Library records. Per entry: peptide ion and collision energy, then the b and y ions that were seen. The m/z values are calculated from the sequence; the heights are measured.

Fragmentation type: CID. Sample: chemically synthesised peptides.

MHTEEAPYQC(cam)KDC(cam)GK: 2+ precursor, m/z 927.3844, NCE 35
269.107:7.5% = b(2)
364.165:15.3% = y(3)
370.154:7.5% = b(3)
448.192:0.9% = y(7)^2
479.192:11.4% = y(4)
480.200:1.6% = b(8)^2
499.197:4.6% = b(4)
544.229:0.6% = b(9)^2
578.250:3.0% = y(9)^2
607.287:5.0% = y(5)
624.245:1.3% = b(10)^2
628.240:17.5% = b(5)
678.290:1.8% = y(11)^2
688.292:0.2% = b(11)^2
699.277:47.3% = b(6)
745.806:2.1% = b(12)^2
767.317:23.8% = y(6)
793.335:59.6% = y(13)^2
825.821:7.8% = b(13)^2
854.332:7.7% = b(14)^2
861.864:25.7% = y(14)^2
895.376:6.6% = y(7)
959.393:6.6% = b(8)
1058.439:5.9% = y(8)
1087.451:12.9% = b(9)
1155.492:100.0% = y(9)
1226.529:44.2% = y(10)
1247.482:7.1% = b(10)
1355.572:17.6% = y(11)
1375.577:8.9% = b(11)
1484.615:11.1% = y(12)
1490.604:20.9% = b(12)
1585.662:25.6% = y(13)
1650.635:1.7% = b(13)
1707.656:0.3% = b(14)

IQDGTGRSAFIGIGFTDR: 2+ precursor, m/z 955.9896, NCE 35
290.146:0.1% = y(2)
357.177:0.6% = b(3)
391.194:0.9% = y(3)
414.198:0.2% = b(4)
513.274:0.3% = y(9)^2
515.246:0.3% = b(5)
517.257:0.1% = b(10)^2
538.262:1.0% = y(4)
572.267:0.5% = b(6)
592.309:0.4% = y(11)^2
595.283:4.2% = y(5)
602.309:0.4% = b(12)^2
670.359:0.6% = y(12)^2
687.362:0.6% = b(14)^2
698.870:1.4% = y(13)^2
708.367:1.3% = y(6)
728.369:2.9% = b(7)
749.394:1.9% = y(14)^2
765.389:7.7% = y(7)
777.905:100.0% = y(15)^2
811.420:0.4% = b(16)^2
815.401:1.1% = b(8)
835.418:5.0% = y(16)^2
868.934:0.6% = b(17)^2
878.473:4.0% = y(8)
886.438:1.3% = b(9)
899.448:2.1% = y(17)^2
1025.542:3.1% = y(9)
1033.506:2.3% = b(10)
1096.579:3.2% = y(10)
1146.590:5.0% = b(11)
1183.611:7.3% = y(11)
1203.612:2.2% = b(12)
1316.696:4.2% = b(13)
1339.712:1.0% = y(12)
1373.717:1.1% = b(14)
1396.733:0.2% = y(13)
1520.786:1.1% = b(15)
1554.802:0.1% = y(15)
1621.833:0.5% = b(16)
1669.829:0.1% = y(16)
1736.860:13.4% = b(17)

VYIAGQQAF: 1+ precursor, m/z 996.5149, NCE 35
365.182:1.7% = y(3)
376.223:3.0% = b(3)
447.260:4.5% = b(4)
493.241:2.9% = y(4)
504.282:3.0% = b(5)
550.262:7.3% = y(5)
621.299:21.6% = y(6)
632.340:25.0% = b(6)
734.383:22.2% = y(7)
760.399:40.3% = b(7)
831.436:100.0% = b(8)
897.446:1.2% = y(8)

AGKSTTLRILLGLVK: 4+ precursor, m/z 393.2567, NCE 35
129.066:5.4% = b(2)
129.084:5.4% = b(3)^2
147.113:4.1% = y(1)
180.136:2.3% = y(3)^2
208.647:10.6% = y(4)^2
223.124:0.9% = b(5)^2
246.181:12.1% = y(2)
257.161:1.3% = b(3)
265.189:12.7% = y(5)^2
272.496:1.2% = b(8)^3
273.648:4.9% = b(6)^2
310.191:3.9% = b(9)^3
321.731:2.7% = y(6)^2
330.190:1.6% = b(7)^2
342.246:3.7% = y(9)^3
347.885:14.3% = b(10)^3
359.265:7.0% = y(3)
375.929:8.6% = y(10)^3
404.587:1.8% = b(12)^3
408.240:3.0% = b(8)^2
409.611:0.6% = y(11)^3
416.287:71.2% = y(4)
438.622:1.4% = y(12)^3
445.241:1.9% = b(5)
456.324:7.5% = y(8)^2
464.782:35.8% = b(9)^2
475.305:2.1% = b(14)^3
481.320:3.8% = y(13)^3
500.327:29.4% = y(14)^3
512.866:46.3% = y(9)^2
521.324:100.0% = b(10)^2
529.371:11.3% = y(5)
546.288:2.3% = b(6)
563.390:12.6% = y(10)^2
577.866:23.1% = b(11)^2
606.377:25.7% = b(12)^2
642.455:0.6% = y(6)
657.429:1.3% = y(12)^2
659.372:0.2% = b(7)
662.919:2.0% = b(13)^2
815.473:0.4% = b(8)

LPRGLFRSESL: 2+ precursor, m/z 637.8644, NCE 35
211.144:0.3% = b(2)
219.134:1.4% = y(2)
269.179:0.1% = b(5)^2
296.158:0.1% = y(5)^2
348.177:0.1% = y(3)
367.245:2.3% = b(3)
420.764:7.5% = b(7)^2
424.267:0.6% = b(4)
426.235:0.3% = y(7)^2
435.209:0.5% = y(4)
454.745:0.7% = y(8)^2
464.280:2.9% = b(8)^2
528.801:17.1% = b(9)^2
532.796:11.7% = y(9)^2
537.351:5.4% = b(5)
572.317:6.8% = b(10)^2
581.322:100.0% = y(10)^2
591.310:1.6% = y(5)
684.419:2.6% = b(6)
738.378:2.0% = y(6)
840.520:0.4% = b(7)
851.462:1.2% = y(7)
908.484:12.4% = y(8)
927.552:0.4% = b(8)
1056.595:0.1% = b(9)
1064.585:0.3% = y(9)
1143.627:0.1% = b(10)
1161.637:0.1% = y(10)

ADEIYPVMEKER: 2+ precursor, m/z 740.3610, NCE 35
304.162:0.8% = y(2)
316.114:9.6% = b(3)
396.208:0.4% = y(6)^2
429.198:8.3% = b(4)
432.257:3.6% = y(3)
444.734:7.5% = y(7)^2
526.266:15.6% = y(8)^2
561.299:3.4% = y(4)
582.808:6.8% = y(9)^2
592.261:6.0% = b(5)
647.329:25.6% = y(10)^2
653.305:0.2% = b(11)^2
689.314:0.6% = b(6)
692.340:6.8% = y(5)
704.842:3.0% = y(11)^2
788.383:0.8% = b(7)
791.408:3.5% = y(6)
888.461:100.0% = y(7)
919.423:0.7% = b(8)
1048.466:1.3% = b(9)
1051.524:38.8% = y(8)
1164.608:2.7% = y(9)
1176.561:0.2% = b(10)
1293.651:0.4% = y(10)
1305.603:1.8% = b(11)

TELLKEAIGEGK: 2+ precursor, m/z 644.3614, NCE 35
204.134:16.0% = y(2)
231.098:37.8% = b(2)
333.177:5.7% = y(3)
344.182:46.9% = b(3)
352.185:0.9% = y(7)^2
390.198:37.9% = y(4)
393.224:1.9% = b(7)^2
416.232:13.7% = y(8)^2
457.266:15.1% = b(4)
472.774:11.2% = y(9)^2
478.277:4.3% = b(9)^2
503.282:20.9% = y(5)
529.316:100.0% = y(10)^2
542.798:3.5% = b(10)^2
571.309:9.0% = b(11)^2
574.320:27.2% = y(6)
585.361:11.1% = b(5)
593.838:7.6% = y(11)^2
703.362:79.7% = y(7)
714.403:14.7% = b(6)
785.440:15.2% = b(7)
831.457:88.6% = y(8)
898.524:28.1% = b(8)
944.541:40.0% = y(9)
955.546:5.7% = b(9)
1057.625:28.4% = y(10)
1084.589:24.9% = b(10)
1141.610:13.8% = b(11)
1186.668:0.7% = y(11)

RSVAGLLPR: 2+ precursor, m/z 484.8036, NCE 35
175.119:31.0% = y(1)
236.137:0.2% = b(5)^2
244.140:7.5% = b(2)
272.172:22.9% = y(2)
278.184:7.5% = y(5)^2
292.679:1.5% = b(6)^2
343.209:3.3% = b(3)
349.221:2.0% = b(7)^2
363.237:0.9% = y(7)^2
385.256:9.5% = y(3)
406.753:2.2% = y(8)^2
414.246:5.7% = b(4)
471.267:12.6% = b(5)
498.340:3.9% = y(4)
555.361:18.4% = y(5)
584.352:24.2% = b(6)
626.398:18.8% = y(6)
697.436:100.0% = b(7)
725.467:28.7% = y(7)
794.488:24.0% = b(8)
812.499:65.4% = y(8)

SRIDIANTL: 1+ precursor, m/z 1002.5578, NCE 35
357.224:3.4% = b(3)
418.230:0.1% = y(4)
472.251:100.0% = b(4)
531.314:1.1% = y(5)
585.336:26.3% = b(5)
656.373:8.4% = b(6)
759.425:1.6% = y(7)
770.416:22.4% = b(7)
871.463:19.7% = b(8)
915.526:2.4% = y(8)

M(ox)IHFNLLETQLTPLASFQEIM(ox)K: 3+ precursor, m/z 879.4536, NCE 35
261.127:1.0% = b(2)
294.148:2.6% = y(2)
330.152:0.5% = b(5)^2
332.670:0.8% = y(5)^2
386.694:8.0% = b(6)^2
398.186:2.2% = b(3)
406.205:0.2% = y(6)^2
407.232:5.6% = y(3)
443.236:2.2% = b(7)^2
449.721:0.8% = y(7)^2
507.758:5.9% = b(8)^2
536.275:9.7% = y(4)
545.254:1.6% = b(4)
558.281:7.5% = b(9)^2
590.308:39.6% = y(10)^2
622.311:6.0% = b(10)^2
640.831:9.6% = y(11)^2
659.297:4.9% = b(5)
664.333:14.4% = y(5)
678.853:32.4% = b(11)^2
697.373:8.5% = y(12)^2
729.376:71.1% = b(12)^2
761.403:3.9% = y(13)^2
772.381:10.7% = b(6)
777.903:8.0% = b(13)^2
811.402:17.6% = y(6)
811.927:17.6% = y(14)^2
834.445:25.8% = b(14)^2
869.963:96.3% = b(15)^2
885.465:7.0% = b(7)
898.434:31.4% = y(7)
913.479:8.4% = b(16)^2
969.471:14.4% = y(8)
987.014:7.8% = b(17)^2
989.532:2.8% = y(17)^2
1014.508:21.4% = b(8)
1046.553:2.4% = y(18)^2
1051.043:18.5% = b(18)^2
1082.555:14.0% = y(9)
1115.555:16.5% = b(9)
1115.564:16.5% = b(19)^2
1120.088:1.9% = y(19)^2
1172.106:12.0% = b(20)^2
1179.608:100.0% = y(10)
1188.617:5.4% = y(20)^2
1243.614:8.5% = b(10)
1245.624:28.9% = b(21)^2
1280.656:25.3% = y(11)
1356.698:10.1% = b(11)
1393.740:2.4% = y(12)
1457.746:34.1% = b(12)
1554.798:0.9% = b(13)
1667.883:0.2% = b(14)

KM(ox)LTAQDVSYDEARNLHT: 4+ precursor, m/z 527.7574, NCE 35
195.114:0.1% = b(3)^2
214.122:0.2% = y(5)^3
245.638:0.2% = b(4)^2
257.124:0.4% = y(2)
276.138:0.9% = b(2)
280.816:1.2% = y(7)^3
281.157:1.2% = b(5)^2
320.680:0.1% = y(5)^2
345.186:15.5% = b(6)^2
356.198:1.7% = y(6)^2
370.208:0.8% = y(3)
373.512:0.7% = y(9)^3
389.222:3.4% = b(3)
402.523:18.2% = y(10)^3
402.700:18.2% = b(7)^2
420.720:1.5% = y(7)^2
435.546:10.9% = y(11)^3
452.234:41.0% = b(8)^2
473.888:6.9% = y(12)^3
478.233:6.2% = y(8)^2
484.251:0.6% = y(4)
490.269:4.8% = b(4)
495.750:11.1% = b(9)^2
516.574:22.5% = y(13)^3
542.259:0.1% = b(14)^3
559.765:32.6% = y(9)^2
561.307:13.6% = b(5)
573.936:1.9% = y(15)^3
577.282:0.7% = b(10)^2
580.274:0.5% = b(15)^3
603.281:100.0% = y(10)^2
611.631:0.5% = y(16)^3
617.968:0.3% = b(16)^3
634.795:0.2% = b(11)^2
640.353:0.5% = y(5)
652.815:30.8% = y(11)^2
660.642:1.1% = y(17)^3
663.655:1.5% = b(17)^3
689.365:5.1% = b(6)
699.316:0.8% = b(12)^2
710.329:67.7% = y(12)^2
711.390:13.1% = y(6)
774.358:4.3% = y(13)^2
804.392:14.4% = b(7)
809.876:0.1% = y(14)^2
840.432:0.2% = y(7)
869.907:0.1% = b(15)^2
903.460:0.2% = b(8)
926.449:0.4% = b(16)^2
955.459:0.2% = y(8)
990.460:0.1% = y(17)^2
990.492:0.1% = b(9)